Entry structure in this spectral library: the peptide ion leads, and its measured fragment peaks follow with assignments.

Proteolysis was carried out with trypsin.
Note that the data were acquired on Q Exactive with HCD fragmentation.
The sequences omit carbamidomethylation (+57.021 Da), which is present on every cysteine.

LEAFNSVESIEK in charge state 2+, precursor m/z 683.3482
<pre>
96.8164; 7.88
102.0554; 10.40 (E immonium)
104.0533; 7.02
120.0809; 26.17 (F immonium)
129.1022; 22.45 (y1-H2O)
136.0758; 8.95
143.1180; 6.24
147.1127; 12.19 (y1)
157.0965; 7.03
175.1190; 12.76
191.1174; 13.90 (AF-CO internal)
197.1284; 6.72
201.1232; 7.79 (SI internal)
215.1389; 82.32 (a2)
219.1128; 11.57 (AF internal)
228.1343; 13.02
243.1337; 100.00 (b2)
247.0748; 6.98
276.1547; 9.59 (y2)
284.1968; 6.22
314.1720; 37.13 (b3)
433.2455; 8.47
476.2714; 15.92 (y4)
567.3253; 8.50
603.7925; 6.05
605.3140; 17.72 (y5)
653.8754; 9.50
668.3191; 5.96
704.3815; 16.21 (y6)
724.3592; 6.82
773.0901; 7.80
791.4136; 27.61 (y7)
811.3955; 10.07
905.4572; 48.41 (y8)
924.4728; 6.99
969.4212; 8.36
1025.5258; 13.96
1052.5239; 39.77 (y9)
1123.5612; 64.70 (y10)
1252.5957; 7.87 (y11)
</pre>
Certainty: firm, 99%

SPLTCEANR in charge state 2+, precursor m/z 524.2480
<pre>
74.0608; 9.43 (T immonium)
84.0814; 30.39
86.0970; 58.27 (L/I immonium)
120.0809; 8.87
129.1022; 100.00
136.0756; 12.29
147.1127; 17.82
155.1177; 18.38
157.0971; 23.15 (a2)
175.1188; 35.48 (y1)
185.0919; 22.29 (b2)
185.1645; 8.34
199.0712; 18.56
200.1392; 38.94
203.1209; 30.02
213.1595; 15.46
228.1340; 20.44
231.1159; 11.16
298.1761; 8.09 (b3)
310.1755; 35.53
311.1788; 52.37
401.2164; 12.07
408.7321; 17.65
409.2285; 12.61
472.2098; 18.07 (y4-NH3)
474.2536; 20.99
480.7314; 19.98 (y8²⁺)
491.2570; 14.02
506.2333; 7.89
529.3073; 7.62
604.3413; 10.54
633.3289; 7.78
649.2718; 20.33 (y5)
745.3483; 7.76
750.3177; 34.65 (y6)
793.4200; 9.80
816.4567; 25.98
819.4302; 38.73
863.4026; 16.20 (y7)
890.4663; 10.97
</pre>
Certainty: firm, 99%

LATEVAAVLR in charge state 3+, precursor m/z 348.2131
<pre>
86.0970; 100.00 (L/I immonium)
96.8204; 9.83
115.0869; 13.15 (AA-CO internal)
120.0809; 28.24
129.1022; 10.07
136.0755; 9.66
143.0812; 9.10 (AA internal)
143.1177; 17.38 (VA-CO internal)
147.1128; 20.21
157.1333; 12.09 (a2)
164.0703; 11.28
168.0654; 60.64
171.1126; 10.33 (VA internal)
173.1283; 13.04
175.1188; 53.72 (y1)
182.0811; 51.31
185.1284; 19.32 (b2)
185.1643; 9.29
231.0971; 16.95 (TE internal)
268.0966; 20.90
268.1650; 11.79 (b3-H2O)
271.1761; 15.25 (y2-NH3)
284.0914; 65.71
286.1759; 9.20 (b3)
288.2027; 59.10 (y2)
289.1172; 12.09
302.1012; 13.49
312.0852; 31.21
330.0959; 57.41
330.1591; 8.76
333.8161; 12.41
385.2551; 55.30
387.2706; 58.79 (y3)
397.2077; 20.16 (b4-H2O)
401.2020; 8.51 (ATEV internal)
415.2168; 18.27 (b4)
458.3079; 85.60 (y4)
484.3256; 8.99
496.2761; 12.09 (b5-H2O)
529.3453; 39.90 (y5)
</pre>
Certainty: firm, 99%

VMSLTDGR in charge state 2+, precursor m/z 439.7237
<pre>
63.0863; 25.54
70.0659; 39.09
72.0816; 99.80 (V immonium)
74.0608; 14.11 (T immonium)
84.0451; 16.04
84.0814; 18.91
86.0970; 71.73 (L/I immonium)
87.0559; 8.00
96.8159; 14.93
96.8229; 12.22
101.0712; 20.06
102.0555; 10.64
104.0531; 12.95 (M immonium)
113.0714; 8.87
120.0810; 61.72
127.0867; 10.19
129.1022; 41.28
136.0757; 18.02
143.1179; 65.09
147.1128; 8.67
155.1178; 72.75
158.0924; 7.82 (y1-NH3)
173.1285; 16.69 (SL-CO internal)
175.1186; 35.86 (y1)
201.1235; 10.10 (SL internal)
203.1210; 94.53 (a2)
231.1165; 20.42 (b2)
232.1403; 39.21 (y2)
240.1333; 7.19
244.1645; 9.62
272.1605; 17.63
318.1481; 8.92 (b3)
409.2165; 5.38
448.2130; 20.84 (y4)
547.2950; 20.09
561.2961; 8.52 (y5)
579.3256; 29.39
648.3301; 100.00 (y6)
708.3635; 9.69
779.3682; 10.39 (y7)
</pre>
Certainty: firm, 99%

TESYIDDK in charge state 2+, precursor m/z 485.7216
<pre>
70.0658; 10.29
72.0815; 9.87
74.0608; 32.71 (a1)
84.0815; 9.80 (K-NH3 immonium)
86.0970; 59.47 (L/I immonium)
96.8155; 7.46
101.0715; 7.49
110.0715; 77.20
115.0868; 53.03
129.1025; 15.56 (y1-H2O)
140.0704; 17.54
143.0814; 52.88
147.1127; 12.23 (y1)
168.0654; 15.00
169.0969; 7.75
175.1187; 16.08
181.1083; 19.45
185.0918; 13.29
199.1804; 11.81
200.1023; 21.12
203.1024; 100.00 (a2)
209.1032; 47.14
223.1079; 8.81 (SY-CO internal)
231.0973; 46.90 (b2)
242.1487; 23.12
244.1651; 11.03
251.1032; 13.61 (SY internal)
262.1394; 42.36 (y2)
285.1928; 11.92
313.1845; 13.44
377.1672; 25.61 (y3)
436.2155; 9.88
475.7520; 10.01
490.2506; 17.31 (y4)
653.3140; 9.01 (y5)
740.3449; 69.19 (y6)
760.4103; 29.71
770.3774; 13.85
831.4498; 19.43
871.4232; 26.34
</pre>
Certainty: firm, 99%

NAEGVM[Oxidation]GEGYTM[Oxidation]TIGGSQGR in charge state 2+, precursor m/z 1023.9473
<pre>
175.1190; 8.88 (y1)
186.0868; 10.53 (b2)
232.1405; 15.54 (y2)
315.1298; 9.25 (b3)
360.1988; 7.92 (y3)
372.1507; 13.40 (b4)
426.2012; 6.57
443.2247; 8.10 (a5)
471.2194; 13.98 (b5)
504.2527; 14.70 (y5)
561.2736; 85.74 (y6)
601.2284; 10.12 (b6-NH3)
639.3349; 19.92
674.3581; 15.33 (y7)
775.4075; 20.67 (y8)
776.4207; 6.98
788.8334; 8.18 (y15²⁺)
804.3169; 6.94 (b8)
866.8854; 6.39 (y17²⁺)
922.4438; 11.78 (y9)
931.3980; 7.36 (y18²⁺)
958.5555; 13.02
959.5602; 100.00
979.4395; 6.86
991.9464; 7.46 (precursor-CH4SO²⁺)
992.4408; 10.85 (precursor-CH4SO²⁺ iso1)
1005.5445; 6.58
1006.3901; 11.16 (b10-H2O)
1014.9416; 6.42 (precursor-H2O²⁺)
1179.5735; 10.28 (y12-CH4SO)
1186.5464; 9.02 (y11)
1243.5742; 41.68 (y12)
1365.6365; 12.45 (y14-CH4SO)
1372.6160; 10.29 (y13)
1373.5848; 7.64
1379.6917; 39.63
1429.6364; 38.13 (y14)
1512.6677; 14.68 (y15-CH4SO)
1576.6664; 27.10 (y15)
1732.7687; 7.80 (y17)
</pre>
Certainty: firm, 99%